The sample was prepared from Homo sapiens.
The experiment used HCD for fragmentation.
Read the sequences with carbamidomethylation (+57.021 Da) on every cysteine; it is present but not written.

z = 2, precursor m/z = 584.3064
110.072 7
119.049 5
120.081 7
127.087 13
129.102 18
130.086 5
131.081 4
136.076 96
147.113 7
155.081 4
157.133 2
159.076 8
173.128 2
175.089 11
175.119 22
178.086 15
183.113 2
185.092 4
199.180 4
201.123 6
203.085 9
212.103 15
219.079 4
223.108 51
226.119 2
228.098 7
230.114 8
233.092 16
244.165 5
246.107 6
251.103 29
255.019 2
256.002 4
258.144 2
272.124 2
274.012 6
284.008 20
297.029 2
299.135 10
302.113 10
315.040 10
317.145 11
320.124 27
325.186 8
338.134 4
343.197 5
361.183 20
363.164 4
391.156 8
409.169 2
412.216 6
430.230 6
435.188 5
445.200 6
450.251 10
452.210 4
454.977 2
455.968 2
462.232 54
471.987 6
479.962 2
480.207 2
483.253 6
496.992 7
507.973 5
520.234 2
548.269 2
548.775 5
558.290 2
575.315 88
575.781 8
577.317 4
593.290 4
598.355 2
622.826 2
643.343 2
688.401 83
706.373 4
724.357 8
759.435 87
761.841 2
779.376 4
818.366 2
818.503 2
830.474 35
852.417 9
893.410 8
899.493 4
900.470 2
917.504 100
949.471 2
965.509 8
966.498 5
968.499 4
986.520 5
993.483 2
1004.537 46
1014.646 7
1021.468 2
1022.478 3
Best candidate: YSSAALLTGER
Conf.: very strong
Matched intensity: 71%
Backbone bonds with an ion: 9 of 10
Source protein: Inhibitor of growth protein 2 (ING2, Q9H160)
Position in protein: 10-20
Fragment ions: internal SA-28 131.081, immonium Y 136.076, internal SA 159.076, y1 175.119, internal SAA-18 212.103, a2 223.108, internal SSA-18 228.098, internal SAA 230.114, b2-18 233.092, internal SSA 246.107, b2 251.103, internal SSAA 317.145, b3-18 320.124, b3 338.134, internal SAAL 343.197, y3 361.183, b4-18 391.156, b4 409.169, y4-17 445.200, y9-18(2+) 450.251, a5 452.210, y4 462.232, b5 480.207, y5-17 558.290, y5 575.315, b6 593.290, y6 688.401, b7 706.373, y7 759.435, y8 830.474, y9-18 899.493, y9-17 900.470, y9 917.504, y10-18 986.520, b10 993.483, y10 1004.537